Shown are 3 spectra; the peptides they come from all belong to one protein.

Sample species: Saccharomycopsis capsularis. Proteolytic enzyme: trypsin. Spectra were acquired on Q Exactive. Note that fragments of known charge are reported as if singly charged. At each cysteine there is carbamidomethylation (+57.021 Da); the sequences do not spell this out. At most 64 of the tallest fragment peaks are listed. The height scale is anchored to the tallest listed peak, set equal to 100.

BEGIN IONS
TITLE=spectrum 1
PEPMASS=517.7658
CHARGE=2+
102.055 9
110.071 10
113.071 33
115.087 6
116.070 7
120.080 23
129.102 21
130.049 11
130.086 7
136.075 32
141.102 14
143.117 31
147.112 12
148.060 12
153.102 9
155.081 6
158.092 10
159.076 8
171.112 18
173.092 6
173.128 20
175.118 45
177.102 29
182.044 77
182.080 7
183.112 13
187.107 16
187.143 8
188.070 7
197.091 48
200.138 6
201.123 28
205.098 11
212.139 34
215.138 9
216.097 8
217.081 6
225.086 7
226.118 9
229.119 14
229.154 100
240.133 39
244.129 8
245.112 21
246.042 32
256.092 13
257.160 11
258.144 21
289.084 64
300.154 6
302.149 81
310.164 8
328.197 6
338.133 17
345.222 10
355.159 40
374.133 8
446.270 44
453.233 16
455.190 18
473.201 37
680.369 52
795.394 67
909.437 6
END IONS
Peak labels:
imm Y: 136.075
y(1)-NH3: 158.092
y(1): 175.118
a(2): 212.139
int(ATA-H2O): 226.118
b(2): 240.133
int(ATA): 244.129
y(2)-NH3: 257.160
y(3)-NH3: 328.197
b(3)-NH3: 338.133
y(3): 345.222
b(3): 355.159
y(4): 446.270
y(6): 680.369
y(7): 795.394
y(8): 909.437
Likeliest peptide: (+26.02)-VNDYATAVR, high

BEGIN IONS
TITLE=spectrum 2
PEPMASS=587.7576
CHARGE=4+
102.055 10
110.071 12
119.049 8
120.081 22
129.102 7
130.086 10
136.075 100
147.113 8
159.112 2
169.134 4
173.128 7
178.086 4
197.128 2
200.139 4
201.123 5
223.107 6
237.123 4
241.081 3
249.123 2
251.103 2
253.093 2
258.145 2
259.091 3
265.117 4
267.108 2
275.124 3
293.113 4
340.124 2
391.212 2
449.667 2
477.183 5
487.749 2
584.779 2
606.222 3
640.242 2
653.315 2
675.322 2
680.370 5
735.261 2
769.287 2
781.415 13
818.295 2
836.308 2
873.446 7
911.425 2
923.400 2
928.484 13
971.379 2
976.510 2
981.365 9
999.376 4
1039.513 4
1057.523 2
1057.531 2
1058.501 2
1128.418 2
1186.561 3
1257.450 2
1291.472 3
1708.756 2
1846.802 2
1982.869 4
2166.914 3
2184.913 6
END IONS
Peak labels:
imm E: 102.055
imm H: 110.071
imm F: 120.081
y(1)-H2O: 129.102
y(1)-NH3: 130.086
imm Y: 136.075
y(1): 147.113
a(2): 223.107
int(TY-CO): 237.123
int(EE-H2O): 241.081
int(FT): 249.123
b(2): 251.103
int(DH): 253.093
y(2)-H2O: 258.145
int(EE): 259.091
int(TY): 265.117
int(HE): 267.108
int(HH): 275.124
int(YE): 293.113
int(SDH): 340.124
y(6)^2+: 391.212
b(7)^2+: 449.667
int(SDHH): 477.183
y(9)-H2O^2+: 584.779
b(5): 640.242
y(10)^2+: 675.322
y(5): 680.370
b(6): 769.287
y(6): 781.415
y(14)^2+: 923.400
y(7): 928.484
a(8): 971.379
b(8)-H2O: 981.365
b(8): 999.376
y(8)-H2O: 1039.513
y(8): 1057.531
y(9): 1186.561
b(10): 1291.472
y(13): 1708.756
y(15): 1982.869
y(17)-H2O: 2166.914
y(17): 2184.913
Likeliest peptide: YSDHHEETYEEFTTRFEK, very high

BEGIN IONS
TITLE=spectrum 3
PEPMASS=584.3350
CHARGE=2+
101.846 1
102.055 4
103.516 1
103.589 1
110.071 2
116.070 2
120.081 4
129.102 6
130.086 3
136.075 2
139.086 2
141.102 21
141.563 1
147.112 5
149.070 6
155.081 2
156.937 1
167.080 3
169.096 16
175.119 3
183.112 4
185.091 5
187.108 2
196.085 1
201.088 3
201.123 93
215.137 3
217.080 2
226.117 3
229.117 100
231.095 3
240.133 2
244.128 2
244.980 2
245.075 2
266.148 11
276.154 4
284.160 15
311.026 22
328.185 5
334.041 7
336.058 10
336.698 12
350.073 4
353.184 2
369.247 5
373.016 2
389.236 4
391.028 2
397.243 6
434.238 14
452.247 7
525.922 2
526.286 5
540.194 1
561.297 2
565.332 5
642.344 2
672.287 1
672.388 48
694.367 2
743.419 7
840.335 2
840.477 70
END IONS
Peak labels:
imm E: 102.055
y(1)-H2O: 129.102
y(1)-NH3: 130.086
int(PA-CO): 141.102
y(1): 147.112
int(PS-H2O): 167.080
int(PA): 169.096
int(PS): 185.091
int(SV): 187.108
a(2): 201.123
b(2): 229.117
int(PAP): 266.148
y(2): 276.154
int(PSV): 284.160
b(3): 328.185
y(6)^2+: 336.698
y(3): 389.236
int(PSVI): 397.243
int(PAPSV): 452.247
int(PSVIE): 526.286
int(PAPSVI): 565.332
y(6): 672.388
y(7): 743.419
y(8): 840.477
Likeliest peptide: DLVPAPSVIEK, very high

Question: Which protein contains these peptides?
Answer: Cytochrome c oxidase subunit 6, mitochondrial (DASC09_018970, A0AAV5QIE4, Saccharomycopsis crataegensis).

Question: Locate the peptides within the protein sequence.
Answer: YSDHHEETYEEFTTRFEK (34-51), DLVPAPSVIEK (73-83), VNDYATAVR (91-99).

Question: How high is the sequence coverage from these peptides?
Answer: 27% of the protein: 38 of 141 residues.